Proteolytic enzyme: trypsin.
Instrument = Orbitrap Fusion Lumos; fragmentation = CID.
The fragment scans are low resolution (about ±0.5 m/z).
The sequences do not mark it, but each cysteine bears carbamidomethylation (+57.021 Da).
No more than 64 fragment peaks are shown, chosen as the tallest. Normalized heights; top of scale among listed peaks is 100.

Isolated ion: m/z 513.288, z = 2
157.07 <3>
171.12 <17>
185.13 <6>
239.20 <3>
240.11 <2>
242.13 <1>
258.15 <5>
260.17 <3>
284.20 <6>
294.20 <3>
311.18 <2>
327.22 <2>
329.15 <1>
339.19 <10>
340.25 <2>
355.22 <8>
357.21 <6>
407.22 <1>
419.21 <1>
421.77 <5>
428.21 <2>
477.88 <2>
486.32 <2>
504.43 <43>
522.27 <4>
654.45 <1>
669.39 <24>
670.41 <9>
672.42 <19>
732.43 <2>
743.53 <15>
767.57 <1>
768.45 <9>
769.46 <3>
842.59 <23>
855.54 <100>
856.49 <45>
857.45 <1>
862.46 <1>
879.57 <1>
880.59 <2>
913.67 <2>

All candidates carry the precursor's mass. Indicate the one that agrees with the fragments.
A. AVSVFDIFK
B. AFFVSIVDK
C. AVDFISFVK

The answer is A.

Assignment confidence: 99%
Labelled peaks: 855.54 [y7], 856.49 [y7 isotope], 504.43 [precursor-H2O 2+], 669.39 [y5], 171.12 [b2], 339.19 [b4-H2O], 768.45 [y6], 670.41 [y5 isotope], 357.21 [b4], 258.15 [b3], 522.27 [y4], 769.46 [y6 isotope], 294.20 [y2], 428.21 [y7 2+], 732.43 [b7], 486.32 [b5-H2O]